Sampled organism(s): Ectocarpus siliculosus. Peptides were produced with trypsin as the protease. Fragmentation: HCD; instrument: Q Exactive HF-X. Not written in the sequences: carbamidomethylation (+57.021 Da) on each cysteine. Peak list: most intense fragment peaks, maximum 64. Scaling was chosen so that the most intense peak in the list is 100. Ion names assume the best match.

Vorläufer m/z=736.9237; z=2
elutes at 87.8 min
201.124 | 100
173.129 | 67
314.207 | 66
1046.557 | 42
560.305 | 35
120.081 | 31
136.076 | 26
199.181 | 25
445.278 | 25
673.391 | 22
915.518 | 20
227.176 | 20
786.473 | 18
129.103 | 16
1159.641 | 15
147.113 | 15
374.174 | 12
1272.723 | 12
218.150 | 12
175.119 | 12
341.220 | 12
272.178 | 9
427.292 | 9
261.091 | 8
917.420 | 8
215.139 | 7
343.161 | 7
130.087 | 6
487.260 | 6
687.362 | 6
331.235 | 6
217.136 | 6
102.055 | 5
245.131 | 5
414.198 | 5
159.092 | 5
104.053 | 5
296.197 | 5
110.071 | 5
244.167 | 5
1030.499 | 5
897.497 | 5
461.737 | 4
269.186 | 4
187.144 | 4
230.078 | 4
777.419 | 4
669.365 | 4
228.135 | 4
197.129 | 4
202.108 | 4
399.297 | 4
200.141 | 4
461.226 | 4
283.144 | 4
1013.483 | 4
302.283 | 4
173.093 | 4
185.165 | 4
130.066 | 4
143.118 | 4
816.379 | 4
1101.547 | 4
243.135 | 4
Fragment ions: 147.11 [y1 +K], 218.15 [y2 +A], 331.24 [y3 +I], 445.28 [y4 +N], 560.31 [y5 +N(+0.98)], 673.39 [y6 +I], 786.47 [y7 +L], 915.52 [y8 +E], 1046.56 [y9 +M], 1159.64 [y10 +I], 1272.72 [y11 +L], 201.12 [b2 +TV], 314.21 [b3 +L], 427.29 [b4 +I], 129.10 [y1-H2O], 130.09 [y1-NH3], 200.14 [y2-H2O], 296.20 [b3-H2O], 669.37 [b6-H2O], 173.13 [a2], 399.30 [a4], 199.18 [int LI-CO], 215.14 [int EL-CO], 217.14 [int IM-CO], 227.18 [int LI], 228.14 [int NI], 230.08 [int N(+0.98)N], 243.14 [int EL], 245.13 [int IM], 261.09 [int ME], 343.16 [int IN(+0.98)N], 374.17 [int IME], 414.20 [int N(+0.98)NIA], 487.26 [int LIME], 102.06 [Imm-E], 104.05 [Imm-M]
Best candidate: TVLIMELIN(+0.98)NIAK
Conf.: 0.98
Mods: deamidation on N9
Chemical formula: C66H117N15O20S
Calculated monoisotopic mass: 1471.8320 Da
Precursor neutral mass: 1471.833 Da